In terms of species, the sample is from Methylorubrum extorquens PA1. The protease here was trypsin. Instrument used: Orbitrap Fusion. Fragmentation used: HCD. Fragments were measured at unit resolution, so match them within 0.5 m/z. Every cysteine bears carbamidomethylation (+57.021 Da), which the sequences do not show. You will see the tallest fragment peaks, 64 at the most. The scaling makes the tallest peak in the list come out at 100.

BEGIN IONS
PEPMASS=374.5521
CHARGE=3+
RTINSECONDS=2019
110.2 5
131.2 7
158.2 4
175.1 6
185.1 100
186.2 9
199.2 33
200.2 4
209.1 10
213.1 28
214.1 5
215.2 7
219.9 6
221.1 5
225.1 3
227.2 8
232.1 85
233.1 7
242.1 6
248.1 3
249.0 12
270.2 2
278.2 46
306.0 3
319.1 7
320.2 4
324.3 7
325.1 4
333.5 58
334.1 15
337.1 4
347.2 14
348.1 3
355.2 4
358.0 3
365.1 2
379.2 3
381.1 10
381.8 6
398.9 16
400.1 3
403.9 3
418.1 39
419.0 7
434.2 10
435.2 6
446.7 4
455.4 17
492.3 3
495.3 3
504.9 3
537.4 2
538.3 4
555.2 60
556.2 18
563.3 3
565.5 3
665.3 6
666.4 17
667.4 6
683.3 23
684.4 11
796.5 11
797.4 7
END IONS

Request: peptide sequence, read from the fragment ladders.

Charge 3+ and m/z 374.5521 put the neutral mass of the precursor at 1120.634 Da.

y ladder, starting at 19.018 for water plus a proton, read from the C-terminus:
y1 175.1: +156.1 = R
y2 232.1: +57.0 = G
y3 347.2: +115.1 = D
y4 418.1: +70.9 = A
y5 555.2: +137.1 = H
y6 683.3: +128.1 = K/Q
y7 796.5: +113.2 = L/I
How far from the last y ion to MH+? 325.1 = an unassigned stretch

Result: {325.1}L(K/Q)HADGR, incomplete where a mass is shown. Any L could be I.

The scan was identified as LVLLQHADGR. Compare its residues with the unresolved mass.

LVL accounts for the 325.1 gap (calc. 325.237).
Total: 1120.635 Da calculated, 1120.634 Da from the precursor.

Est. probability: 99%
Explained peaks: 175.1 -> y1, 185.1 -> a2, 213.1 -> b2, 232.1 -> y2, 278.2 -> y5²⁺, 347.2 -> y3, 398.9 -> y7²⁺, 418.1 -> y4, 419.0 -> y4 iso1, 455.4 -> y8²⁺, 504.9 -> y9²⁺, 555.2 -> y5, 556.2 -> y5 iso1, 665.3 -> y6-H2O, 683.3 -> y6, 684.4 -> y6 iso1, 796.5 -> y7, 797.4 -> y7 iso1